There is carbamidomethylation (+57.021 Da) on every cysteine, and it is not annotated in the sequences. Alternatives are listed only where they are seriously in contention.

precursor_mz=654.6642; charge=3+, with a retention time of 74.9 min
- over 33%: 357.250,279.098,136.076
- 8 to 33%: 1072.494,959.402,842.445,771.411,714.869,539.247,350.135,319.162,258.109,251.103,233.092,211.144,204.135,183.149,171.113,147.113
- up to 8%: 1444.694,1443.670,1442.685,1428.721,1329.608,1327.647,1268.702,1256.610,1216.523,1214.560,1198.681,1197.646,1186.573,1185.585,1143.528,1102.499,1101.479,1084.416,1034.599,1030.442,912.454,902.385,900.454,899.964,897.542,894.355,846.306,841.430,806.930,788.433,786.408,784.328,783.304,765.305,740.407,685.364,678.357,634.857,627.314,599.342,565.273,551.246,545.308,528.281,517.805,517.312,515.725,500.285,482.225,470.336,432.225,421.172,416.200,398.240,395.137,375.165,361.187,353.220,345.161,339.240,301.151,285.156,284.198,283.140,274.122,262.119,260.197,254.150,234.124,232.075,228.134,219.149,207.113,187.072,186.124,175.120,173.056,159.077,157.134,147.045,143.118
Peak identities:
136.076	immonium Y
147.113	y1
159.077	int(DA-CO)
183.149	int(IP-CO)
187.072	int(DA)
211.144	int(IP)
232.075	int(CA)
251.103	a2
258.109	int(DAA)
260.197	y2
274.122	int(LC)
279.098	b2
339.240	y3-H2O
345.161	int(ALC)
350.135	b3
357.250	y3
395.137	int(CAY)
416.200	int(AALC)
421.172	b4
470.336	y4
517.805	y9^2+
599.342	y10^2+
634.857	y11^2+
714.869	y12^2+
771.411	y13^2+
806.930	y14^2+
842.445	y15^2+
897.542	y8
899.964	y16^2+
1034.599	y9
1268.702	y11
1428.721	y12
Proposed peptide: YDAALCAYHDQALIPIK - 95%
PTMs: only the fixed ones | Chemical formula: C89H136N22O26S | Monoisotopic mass: 1960.9717 Da | Precursor error: -0.5 ppm | Explained intensity: 57% | Bond coverage: 13 of 16 | Neutral mass: 1960.971 Da

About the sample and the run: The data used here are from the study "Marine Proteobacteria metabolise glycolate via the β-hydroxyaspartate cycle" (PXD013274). Origin (species): Paracoccus denitrificans PD1222. Sample conditions: strain: PD1222; material: cells; time: mid-exponential phase; extract: SDS lysate, tryptic peptides (SP3). Proteins were cut into peptides with trypsin. Note that the instrument was Q Exactive.